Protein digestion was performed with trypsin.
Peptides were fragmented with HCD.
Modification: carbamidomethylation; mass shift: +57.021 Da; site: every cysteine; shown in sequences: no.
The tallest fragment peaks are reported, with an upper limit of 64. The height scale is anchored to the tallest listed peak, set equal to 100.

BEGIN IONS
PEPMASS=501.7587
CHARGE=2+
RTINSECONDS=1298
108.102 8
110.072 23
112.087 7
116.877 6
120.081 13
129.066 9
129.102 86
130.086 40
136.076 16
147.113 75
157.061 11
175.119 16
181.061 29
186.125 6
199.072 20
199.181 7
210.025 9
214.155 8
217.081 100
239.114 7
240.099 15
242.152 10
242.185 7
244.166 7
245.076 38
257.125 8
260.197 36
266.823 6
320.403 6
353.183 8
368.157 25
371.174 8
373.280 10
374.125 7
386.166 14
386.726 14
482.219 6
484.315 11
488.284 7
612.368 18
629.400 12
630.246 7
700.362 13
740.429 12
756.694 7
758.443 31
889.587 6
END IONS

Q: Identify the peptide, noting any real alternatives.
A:
- DEEQQILK, 98%

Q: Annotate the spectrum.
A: 147.11 (y1), 260.20 (y2), 373.28 (y3), 629.40 (y5), 758.44 (y6), 245.08 (b2), 374.13 (b3), 630.25 (b5), 129.10 (y1-H2O), 130.09 (y1-NH3), 242.19 (y2-H2O), 484.32 (y4-NH3), 612.37 (y5-NH3), 740.43 (y6-H2O), 217.08 (a2), 214.16 (int. QI-CO), 242.15 (int. QI), 257.13 (int. QQ), 368.16 (int. EQQ-H2O), 386.17 (int. EQQ)